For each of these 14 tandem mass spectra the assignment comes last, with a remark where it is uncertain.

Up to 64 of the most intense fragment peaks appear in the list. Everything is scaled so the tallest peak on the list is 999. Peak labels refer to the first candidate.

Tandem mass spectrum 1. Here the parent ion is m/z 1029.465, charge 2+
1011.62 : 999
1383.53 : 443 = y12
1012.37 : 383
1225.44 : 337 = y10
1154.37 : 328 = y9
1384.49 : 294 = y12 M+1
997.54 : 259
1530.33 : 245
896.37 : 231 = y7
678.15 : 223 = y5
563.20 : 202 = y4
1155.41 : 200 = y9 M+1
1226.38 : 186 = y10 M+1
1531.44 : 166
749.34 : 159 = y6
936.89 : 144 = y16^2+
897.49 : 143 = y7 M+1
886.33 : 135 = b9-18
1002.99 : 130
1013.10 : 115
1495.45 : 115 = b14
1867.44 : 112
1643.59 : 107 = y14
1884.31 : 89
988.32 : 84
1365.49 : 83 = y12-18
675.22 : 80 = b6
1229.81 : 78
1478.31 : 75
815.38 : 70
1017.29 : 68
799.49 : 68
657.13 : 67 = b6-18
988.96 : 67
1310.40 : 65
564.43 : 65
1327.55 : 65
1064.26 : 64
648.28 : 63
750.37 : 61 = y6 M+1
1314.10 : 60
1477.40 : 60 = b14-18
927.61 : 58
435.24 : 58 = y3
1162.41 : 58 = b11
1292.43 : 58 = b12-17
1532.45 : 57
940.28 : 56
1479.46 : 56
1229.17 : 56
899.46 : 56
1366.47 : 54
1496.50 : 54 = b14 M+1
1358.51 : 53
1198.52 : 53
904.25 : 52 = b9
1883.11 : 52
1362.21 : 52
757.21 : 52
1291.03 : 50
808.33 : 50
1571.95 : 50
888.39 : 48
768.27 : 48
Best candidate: GQNDLM[Oxidation]GTAE[Methyl]DFADQFLR
P(correct): 0.90
Lower-ranked matches: -
Intensity explained: 47% | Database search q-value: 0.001 | From protein: Surfeit locus protein 4 (SURF4, O15260) | Position in protein: 2-19 | Precursor neutral mass: 2056.915 Da | Stretches of unproven order: G1-Q2, N3-D4, L5-M6, G7-T8, E10-D11, F16-R18

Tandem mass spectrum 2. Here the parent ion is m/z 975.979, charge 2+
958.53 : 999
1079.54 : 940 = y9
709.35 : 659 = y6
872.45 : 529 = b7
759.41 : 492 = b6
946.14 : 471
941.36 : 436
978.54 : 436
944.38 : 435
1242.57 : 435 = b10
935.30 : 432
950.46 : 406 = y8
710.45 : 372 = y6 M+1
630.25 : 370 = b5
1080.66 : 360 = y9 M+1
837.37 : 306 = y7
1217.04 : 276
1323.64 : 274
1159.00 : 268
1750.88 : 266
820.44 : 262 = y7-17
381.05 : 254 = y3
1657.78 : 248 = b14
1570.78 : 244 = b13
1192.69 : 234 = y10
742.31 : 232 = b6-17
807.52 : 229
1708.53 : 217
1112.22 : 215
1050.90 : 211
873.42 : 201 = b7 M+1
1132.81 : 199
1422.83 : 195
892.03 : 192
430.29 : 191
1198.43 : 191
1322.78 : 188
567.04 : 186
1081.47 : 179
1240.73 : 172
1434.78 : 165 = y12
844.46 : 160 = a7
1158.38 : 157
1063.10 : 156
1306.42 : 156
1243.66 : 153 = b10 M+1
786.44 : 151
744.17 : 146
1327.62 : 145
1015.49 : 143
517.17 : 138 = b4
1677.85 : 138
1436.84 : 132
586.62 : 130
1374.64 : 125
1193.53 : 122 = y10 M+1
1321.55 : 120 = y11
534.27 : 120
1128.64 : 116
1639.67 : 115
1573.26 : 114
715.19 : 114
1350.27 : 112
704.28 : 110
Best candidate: [Acetyl]-TMQNLEIELQSQLSM[Oxidation]K
P(correct): 0.90
Lower-ranked matches: -
Intensity explained: 44% | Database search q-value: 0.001 | From protein: Keratin, type I cytoskeletal 14 (KRT14, P02533) | Position in protein: 337-352 | Precursor neutral mass: 1949.943 Da | Stretches of unproven order: T1-N4, S11-L13, M15-K16

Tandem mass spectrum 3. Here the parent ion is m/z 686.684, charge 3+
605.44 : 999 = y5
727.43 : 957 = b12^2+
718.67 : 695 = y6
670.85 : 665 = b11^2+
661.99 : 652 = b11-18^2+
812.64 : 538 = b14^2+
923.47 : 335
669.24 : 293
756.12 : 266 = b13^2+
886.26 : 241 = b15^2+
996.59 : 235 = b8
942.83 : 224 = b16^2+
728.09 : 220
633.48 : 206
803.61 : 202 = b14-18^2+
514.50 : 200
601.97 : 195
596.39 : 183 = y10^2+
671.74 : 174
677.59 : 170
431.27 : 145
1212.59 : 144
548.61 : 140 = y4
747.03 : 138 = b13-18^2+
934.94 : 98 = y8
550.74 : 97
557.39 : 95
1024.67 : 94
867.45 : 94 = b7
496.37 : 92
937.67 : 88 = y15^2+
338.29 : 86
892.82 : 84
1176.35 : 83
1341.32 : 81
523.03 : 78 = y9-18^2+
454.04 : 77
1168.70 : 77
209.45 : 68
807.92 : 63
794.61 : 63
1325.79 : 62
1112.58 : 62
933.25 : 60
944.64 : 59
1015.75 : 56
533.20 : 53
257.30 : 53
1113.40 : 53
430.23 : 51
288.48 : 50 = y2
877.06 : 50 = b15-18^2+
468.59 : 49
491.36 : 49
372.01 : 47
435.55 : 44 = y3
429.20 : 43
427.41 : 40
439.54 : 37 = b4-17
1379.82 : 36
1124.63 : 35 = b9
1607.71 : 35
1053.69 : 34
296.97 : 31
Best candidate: AIRDM[Oxidation]C[Trioxidation]LEKDTLGLFLR
P(correct): 0.85
Lower-ranked matches: -
Intensity explained: 63% | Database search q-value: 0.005 | From protein: U5 small nuclear ribonucleoprotein 200 kDa helicase (SNRNP200, O75643) | Position in protein: 737-753 | Precursor neutral mass: 2057.030 Da | Stretches of unproven order: A1-I2, R3-L7, D10-T11

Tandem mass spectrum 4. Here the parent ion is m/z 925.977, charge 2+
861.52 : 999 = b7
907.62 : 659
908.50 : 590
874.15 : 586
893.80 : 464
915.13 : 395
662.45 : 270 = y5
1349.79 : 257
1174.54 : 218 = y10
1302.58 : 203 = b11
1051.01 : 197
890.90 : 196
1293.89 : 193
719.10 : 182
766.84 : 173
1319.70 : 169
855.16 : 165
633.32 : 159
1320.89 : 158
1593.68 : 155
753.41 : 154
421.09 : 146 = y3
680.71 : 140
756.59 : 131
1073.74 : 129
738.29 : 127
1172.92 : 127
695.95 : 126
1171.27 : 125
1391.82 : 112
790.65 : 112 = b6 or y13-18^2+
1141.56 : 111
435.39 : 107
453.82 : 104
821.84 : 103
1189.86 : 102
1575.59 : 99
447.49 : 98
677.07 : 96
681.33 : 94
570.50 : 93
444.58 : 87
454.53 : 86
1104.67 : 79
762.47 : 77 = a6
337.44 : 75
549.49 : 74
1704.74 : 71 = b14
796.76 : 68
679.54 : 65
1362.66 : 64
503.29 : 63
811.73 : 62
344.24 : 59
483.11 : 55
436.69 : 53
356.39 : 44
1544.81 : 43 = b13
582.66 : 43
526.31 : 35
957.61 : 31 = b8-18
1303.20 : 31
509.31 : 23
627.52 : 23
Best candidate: [Delta:H(2)C(2)]-LNLFYLANDVIQNC[Carbamidomethyl]K
P(correct): 0.90
Lower-ranked matches: -
Intensity explained: 21% | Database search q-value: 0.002 | From protein: Regulation of nuclear pre-mRNA domain-containing protein 2 (RPRD2, Q5VT52) | Position in protein: 75-89 | Precursor neutral mass: 1849.939 Da | Stretches of unproven order: L1-Y5, L6-A7, N8-V10

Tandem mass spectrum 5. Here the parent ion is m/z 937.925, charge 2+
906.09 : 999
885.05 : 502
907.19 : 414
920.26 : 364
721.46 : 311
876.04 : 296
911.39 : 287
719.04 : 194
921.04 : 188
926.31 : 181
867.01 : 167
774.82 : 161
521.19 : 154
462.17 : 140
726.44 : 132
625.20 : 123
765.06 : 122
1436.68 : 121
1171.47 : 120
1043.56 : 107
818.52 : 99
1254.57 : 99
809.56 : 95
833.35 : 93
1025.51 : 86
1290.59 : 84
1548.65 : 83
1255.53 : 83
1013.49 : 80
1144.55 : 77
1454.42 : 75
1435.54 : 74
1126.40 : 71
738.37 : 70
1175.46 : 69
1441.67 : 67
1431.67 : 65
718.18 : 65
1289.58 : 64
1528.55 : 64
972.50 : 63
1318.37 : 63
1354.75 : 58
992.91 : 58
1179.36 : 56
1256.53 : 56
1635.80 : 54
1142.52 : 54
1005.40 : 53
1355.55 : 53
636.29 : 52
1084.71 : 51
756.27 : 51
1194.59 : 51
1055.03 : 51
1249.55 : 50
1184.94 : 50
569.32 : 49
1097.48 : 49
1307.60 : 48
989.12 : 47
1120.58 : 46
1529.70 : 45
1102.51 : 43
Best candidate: no peptide assigned
Precursor neutral mass: 1873.835 Da

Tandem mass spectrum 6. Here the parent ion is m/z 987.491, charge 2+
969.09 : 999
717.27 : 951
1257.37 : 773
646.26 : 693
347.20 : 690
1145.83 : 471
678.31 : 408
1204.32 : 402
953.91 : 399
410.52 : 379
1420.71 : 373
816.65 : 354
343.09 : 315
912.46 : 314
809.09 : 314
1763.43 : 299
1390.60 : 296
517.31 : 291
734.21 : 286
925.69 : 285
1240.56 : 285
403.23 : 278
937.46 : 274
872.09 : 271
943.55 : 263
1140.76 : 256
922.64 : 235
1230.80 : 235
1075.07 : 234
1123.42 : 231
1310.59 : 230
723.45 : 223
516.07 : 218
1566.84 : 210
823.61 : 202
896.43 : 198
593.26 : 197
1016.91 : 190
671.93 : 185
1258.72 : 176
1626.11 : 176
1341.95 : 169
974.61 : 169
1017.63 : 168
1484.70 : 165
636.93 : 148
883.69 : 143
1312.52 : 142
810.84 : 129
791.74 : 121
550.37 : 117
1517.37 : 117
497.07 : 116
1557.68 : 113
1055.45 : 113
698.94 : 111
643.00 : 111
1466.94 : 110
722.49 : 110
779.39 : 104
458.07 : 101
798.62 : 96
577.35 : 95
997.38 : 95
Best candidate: no reliable match
Precursor neutral mass: 1972.967 Da

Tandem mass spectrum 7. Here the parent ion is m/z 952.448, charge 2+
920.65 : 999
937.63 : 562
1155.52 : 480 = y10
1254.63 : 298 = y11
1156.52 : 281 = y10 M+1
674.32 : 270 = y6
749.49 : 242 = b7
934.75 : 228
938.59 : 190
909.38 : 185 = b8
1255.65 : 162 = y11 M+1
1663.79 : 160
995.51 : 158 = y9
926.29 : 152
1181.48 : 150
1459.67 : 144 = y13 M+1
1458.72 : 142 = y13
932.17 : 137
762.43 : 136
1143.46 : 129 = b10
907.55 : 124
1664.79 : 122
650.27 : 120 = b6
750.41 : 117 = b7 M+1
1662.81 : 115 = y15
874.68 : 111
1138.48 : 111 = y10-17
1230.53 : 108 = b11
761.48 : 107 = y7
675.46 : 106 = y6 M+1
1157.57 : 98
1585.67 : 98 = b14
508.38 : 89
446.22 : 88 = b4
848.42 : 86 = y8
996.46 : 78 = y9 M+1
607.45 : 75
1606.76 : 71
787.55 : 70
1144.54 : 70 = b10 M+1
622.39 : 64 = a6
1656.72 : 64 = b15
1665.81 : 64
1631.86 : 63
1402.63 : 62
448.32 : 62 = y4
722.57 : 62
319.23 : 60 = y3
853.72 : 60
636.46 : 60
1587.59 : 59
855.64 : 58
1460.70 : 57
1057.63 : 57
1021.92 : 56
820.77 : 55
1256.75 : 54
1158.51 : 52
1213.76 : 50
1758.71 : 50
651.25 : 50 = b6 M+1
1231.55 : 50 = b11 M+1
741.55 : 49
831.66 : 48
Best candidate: [Delta:H(2)C(2)]-SKGFGFVC[Carbamidomethyl]FSSPEEATK
P(correct): 0.85
Lower-ranked matches: -
Intensity explained: 47% | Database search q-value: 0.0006 | Precursor neutral mass: 1902.881 Da | Stretches of unproven order: S1-K2, G3-F4, G5-F6, P12-E13, T16-K17

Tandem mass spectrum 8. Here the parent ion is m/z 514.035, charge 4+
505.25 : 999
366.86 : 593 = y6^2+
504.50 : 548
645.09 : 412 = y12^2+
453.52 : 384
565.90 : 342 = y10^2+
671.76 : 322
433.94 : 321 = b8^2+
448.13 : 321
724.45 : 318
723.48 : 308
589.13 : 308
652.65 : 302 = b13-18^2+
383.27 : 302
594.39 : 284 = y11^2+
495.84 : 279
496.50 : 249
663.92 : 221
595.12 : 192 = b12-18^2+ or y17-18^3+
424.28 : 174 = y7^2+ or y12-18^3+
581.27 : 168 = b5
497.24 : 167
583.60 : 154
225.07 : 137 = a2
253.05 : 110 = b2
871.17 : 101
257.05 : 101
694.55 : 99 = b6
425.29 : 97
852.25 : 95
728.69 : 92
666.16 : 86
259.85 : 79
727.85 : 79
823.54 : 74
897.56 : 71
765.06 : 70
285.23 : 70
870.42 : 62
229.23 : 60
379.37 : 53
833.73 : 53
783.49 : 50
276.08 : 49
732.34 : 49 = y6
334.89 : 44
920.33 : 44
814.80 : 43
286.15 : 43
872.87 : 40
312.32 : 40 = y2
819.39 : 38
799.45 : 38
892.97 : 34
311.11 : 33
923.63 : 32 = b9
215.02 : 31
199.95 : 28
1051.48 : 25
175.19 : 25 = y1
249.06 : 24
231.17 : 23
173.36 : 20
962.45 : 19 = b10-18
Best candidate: [Delta:H(2)C(2)]-LLEAQIATGGIIDPVHSHR
P(correct): 0.90
Lower-ranked matches: -
Intensity explained: 33% | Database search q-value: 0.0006 | Precursor neutral mass: 2052.111 Da | Stretches of unproven order: L1-L2, E3-Q5, G10-D13, P14-S17

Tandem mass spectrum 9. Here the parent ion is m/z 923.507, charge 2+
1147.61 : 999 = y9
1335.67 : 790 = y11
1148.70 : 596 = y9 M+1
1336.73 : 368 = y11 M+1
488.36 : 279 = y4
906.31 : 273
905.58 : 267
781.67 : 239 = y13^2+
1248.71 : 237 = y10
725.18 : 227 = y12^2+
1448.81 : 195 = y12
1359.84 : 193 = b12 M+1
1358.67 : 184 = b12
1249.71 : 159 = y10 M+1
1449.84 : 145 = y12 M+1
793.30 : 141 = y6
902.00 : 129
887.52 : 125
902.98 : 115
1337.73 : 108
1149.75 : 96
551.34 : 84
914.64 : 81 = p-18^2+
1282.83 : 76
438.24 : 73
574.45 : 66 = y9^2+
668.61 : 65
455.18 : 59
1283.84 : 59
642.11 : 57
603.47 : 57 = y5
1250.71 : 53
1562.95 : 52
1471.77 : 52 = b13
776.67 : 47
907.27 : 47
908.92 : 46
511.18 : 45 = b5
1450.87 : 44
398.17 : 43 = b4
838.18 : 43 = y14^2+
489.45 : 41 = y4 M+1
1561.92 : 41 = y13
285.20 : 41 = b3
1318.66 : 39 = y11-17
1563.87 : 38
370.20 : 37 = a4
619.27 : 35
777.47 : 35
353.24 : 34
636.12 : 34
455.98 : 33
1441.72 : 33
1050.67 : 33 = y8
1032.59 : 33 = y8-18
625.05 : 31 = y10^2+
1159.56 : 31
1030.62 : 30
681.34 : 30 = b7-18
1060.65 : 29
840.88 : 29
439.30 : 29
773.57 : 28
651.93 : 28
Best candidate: GNIIISTPEKW[Trp->Kynurenin]DILSR
P(correct): 0.90
Lower-ranked matches: -
Intensity explained: 70% | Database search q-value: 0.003 | From protein: U5 small nuclear ribonucleoprotein 200 kDa helicase (SNRNP200, O75643) | Position in protein: 1422-1437 | Precursor neutral mass: 1844.999 Da | Stretches of unproven order: G1-N2, E9-K10, L14-R16

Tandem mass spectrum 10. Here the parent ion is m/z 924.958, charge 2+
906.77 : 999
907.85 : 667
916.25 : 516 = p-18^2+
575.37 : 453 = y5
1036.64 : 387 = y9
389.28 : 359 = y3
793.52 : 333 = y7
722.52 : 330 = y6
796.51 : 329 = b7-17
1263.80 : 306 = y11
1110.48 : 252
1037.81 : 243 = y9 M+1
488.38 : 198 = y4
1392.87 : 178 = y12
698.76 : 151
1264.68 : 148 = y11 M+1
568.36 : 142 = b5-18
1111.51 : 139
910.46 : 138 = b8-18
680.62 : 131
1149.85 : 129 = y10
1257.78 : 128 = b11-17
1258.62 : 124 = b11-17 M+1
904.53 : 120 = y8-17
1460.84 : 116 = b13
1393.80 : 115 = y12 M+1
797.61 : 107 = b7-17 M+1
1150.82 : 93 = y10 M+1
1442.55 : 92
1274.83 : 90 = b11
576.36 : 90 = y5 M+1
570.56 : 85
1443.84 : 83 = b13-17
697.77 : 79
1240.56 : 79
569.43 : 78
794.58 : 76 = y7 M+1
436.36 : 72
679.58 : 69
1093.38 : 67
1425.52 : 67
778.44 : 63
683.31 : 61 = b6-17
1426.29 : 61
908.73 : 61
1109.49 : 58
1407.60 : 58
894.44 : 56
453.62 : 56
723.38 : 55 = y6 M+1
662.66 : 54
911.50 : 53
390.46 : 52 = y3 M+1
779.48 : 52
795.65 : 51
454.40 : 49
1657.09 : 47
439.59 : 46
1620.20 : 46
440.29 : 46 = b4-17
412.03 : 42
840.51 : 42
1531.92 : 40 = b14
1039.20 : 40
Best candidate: QTNLENLDQAFSVAE[Methyl]R
P(correct): 0.85
Lower-ranked matches: -
Intensity explained: 58% | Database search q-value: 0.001 | From protein: Plectin (PLEC, Q15149) | Position in protein: 350-365 | Precursor neutral mass: 1847.901 Da | Stretches of unproven order: Q1-L4, D8-Q9, E15-R16

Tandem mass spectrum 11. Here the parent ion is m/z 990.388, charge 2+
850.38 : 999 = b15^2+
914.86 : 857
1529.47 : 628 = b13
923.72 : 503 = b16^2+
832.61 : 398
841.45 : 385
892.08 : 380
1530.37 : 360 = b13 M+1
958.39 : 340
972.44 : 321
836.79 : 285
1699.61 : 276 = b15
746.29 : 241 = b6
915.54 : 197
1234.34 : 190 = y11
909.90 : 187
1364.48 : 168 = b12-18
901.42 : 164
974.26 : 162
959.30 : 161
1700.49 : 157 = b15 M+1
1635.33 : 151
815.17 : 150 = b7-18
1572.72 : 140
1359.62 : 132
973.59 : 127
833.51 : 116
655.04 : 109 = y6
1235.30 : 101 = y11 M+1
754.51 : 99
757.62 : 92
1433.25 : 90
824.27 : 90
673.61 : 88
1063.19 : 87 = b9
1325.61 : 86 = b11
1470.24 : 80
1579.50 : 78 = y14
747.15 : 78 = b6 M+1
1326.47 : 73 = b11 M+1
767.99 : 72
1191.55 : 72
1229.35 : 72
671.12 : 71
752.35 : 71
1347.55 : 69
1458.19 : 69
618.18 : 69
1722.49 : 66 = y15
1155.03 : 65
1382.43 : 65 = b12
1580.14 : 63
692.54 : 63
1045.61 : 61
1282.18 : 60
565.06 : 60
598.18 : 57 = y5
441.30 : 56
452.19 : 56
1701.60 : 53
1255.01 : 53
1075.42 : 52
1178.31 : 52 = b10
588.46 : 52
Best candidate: KEE[Methyl]SEESDDDM[Oxidation]GFGLFD
P(correct): 0.30
Lower-ranked matches: KE[Methyl]ESEESDDDM[Oxidation]GFGLFD (confidence 0.25); KEESEE[Methyl]SDDDM[Oxidation]GFGLFD (confidence 0.20); KEESE[Methyl]ESDDDM[Oxidation]GFGLFD (confidence 0.10)
Localization is not certain.
Precursor neutral mass: 1978.761 Da

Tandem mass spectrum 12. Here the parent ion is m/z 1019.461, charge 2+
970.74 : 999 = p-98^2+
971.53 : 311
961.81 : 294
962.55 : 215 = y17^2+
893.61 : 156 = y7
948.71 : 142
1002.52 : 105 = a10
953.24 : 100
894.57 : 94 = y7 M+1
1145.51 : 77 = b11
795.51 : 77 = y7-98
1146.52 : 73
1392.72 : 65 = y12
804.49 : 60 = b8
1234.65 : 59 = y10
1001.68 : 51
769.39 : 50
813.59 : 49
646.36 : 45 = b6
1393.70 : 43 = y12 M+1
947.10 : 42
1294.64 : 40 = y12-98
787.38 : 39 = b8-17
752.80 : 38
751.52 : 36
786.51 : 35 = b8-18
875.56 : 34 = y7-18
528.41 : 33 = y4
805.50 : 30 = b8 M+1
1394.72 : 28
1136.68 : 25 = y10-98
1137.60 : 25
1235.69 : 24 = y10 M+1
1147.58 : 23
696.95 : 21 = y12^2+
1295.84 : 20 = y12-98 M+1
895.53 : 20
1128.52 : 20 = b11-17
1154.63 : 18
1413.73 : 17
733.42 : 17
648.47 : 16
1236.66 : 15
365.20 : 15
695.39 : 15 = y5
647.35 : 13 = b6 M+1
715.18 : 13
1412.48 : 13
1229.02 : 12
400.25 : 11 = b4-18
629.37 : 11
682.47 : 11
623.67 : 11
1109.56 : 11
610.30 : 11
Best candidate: NSTDLDSAPEDPTS[Phospho]PKRK
P(correct): 0.70
Lower-ranked matches: -
Precursor neutral mass: 2036.907 Da

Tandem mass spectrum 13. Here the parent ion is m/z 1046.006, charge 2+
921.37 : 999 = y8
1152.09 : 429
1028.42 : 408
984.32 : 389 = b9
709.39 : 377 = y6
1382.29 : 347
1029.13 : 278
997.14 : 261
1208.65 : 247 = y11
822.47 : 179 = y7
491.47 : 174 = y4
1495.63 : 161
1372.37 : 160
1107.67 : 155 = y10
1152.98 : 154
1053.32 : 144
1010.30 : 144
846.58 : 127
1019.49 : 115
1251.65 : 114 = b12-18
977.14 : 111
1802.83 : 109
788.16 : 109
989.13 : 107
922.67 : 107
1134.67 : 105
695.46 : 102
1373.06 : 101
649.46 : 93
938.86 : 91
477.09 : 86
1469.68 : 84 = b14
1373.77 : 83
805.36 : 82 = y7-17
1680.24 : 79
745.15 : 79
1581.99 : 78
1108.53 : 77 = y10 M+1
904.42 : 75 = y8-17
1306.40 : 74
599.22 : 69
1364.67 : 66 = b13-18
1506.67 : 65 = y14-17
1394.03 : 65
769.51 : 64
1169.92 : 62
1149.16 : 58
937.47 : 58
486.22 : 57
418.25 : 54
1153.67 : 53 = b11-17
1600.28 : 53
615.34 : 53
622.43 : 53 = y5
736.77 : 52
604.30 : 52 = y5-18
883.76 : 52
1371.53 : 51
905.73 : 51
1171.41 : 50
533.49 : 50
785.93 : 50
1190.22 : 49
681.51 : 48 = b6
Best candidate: E[Dehydrated]LQSQISDTSVVLSMDNSR
P(correct): 0.20
Lower-ranked matches: ELQSQISD[Dehydrated]TSVVLSMDNSR (confidence 0.10); ELQS[Dehydrated]QISDTSVVLSMDNSR (confidence 0.05)
Localization is not certain.
Precursor neutral mass: 2089.997 Da

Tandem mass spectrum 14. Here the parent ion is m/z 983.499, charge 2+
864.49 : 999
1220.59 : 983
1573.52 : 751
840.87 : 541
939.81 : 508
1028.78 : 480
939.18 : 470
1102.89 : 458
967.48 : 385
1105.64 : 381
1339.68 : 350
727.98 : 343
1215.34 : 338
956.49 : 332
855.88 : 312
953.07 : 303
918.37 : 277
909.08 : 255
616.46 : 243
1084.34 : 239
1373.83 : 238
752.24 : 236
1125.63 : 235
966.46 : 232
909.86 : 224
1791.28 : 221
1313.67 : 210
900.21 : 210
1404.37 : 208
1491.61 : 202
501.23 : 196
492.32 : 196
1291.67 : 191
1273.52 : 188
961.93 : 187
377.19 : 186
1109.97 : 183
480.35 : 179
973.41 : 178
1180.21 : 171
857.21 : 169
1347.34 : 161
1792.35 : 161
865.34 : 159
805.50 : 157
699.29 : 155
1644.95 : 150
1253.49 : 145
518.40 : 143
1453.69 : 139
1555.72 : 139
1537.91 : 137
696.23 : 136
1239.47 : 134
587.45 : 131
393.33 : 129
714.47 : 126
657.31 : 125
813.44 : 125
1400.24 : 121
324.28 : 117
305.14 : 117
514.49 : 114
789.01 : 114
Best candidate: unidentified
Precursor neutral mass: 1964.983 Da

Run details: The sample derives from Homo sapiens. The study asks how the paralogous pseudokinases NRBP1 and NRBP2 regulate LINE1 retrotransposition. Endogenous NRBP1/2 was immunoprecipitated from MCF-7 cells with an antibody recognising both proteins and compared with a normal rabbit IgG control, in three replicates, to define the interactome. Proteins were cut into peptides with trypsin. Low-resolution MS/MS; allow 0.5 m/z on fragment masses.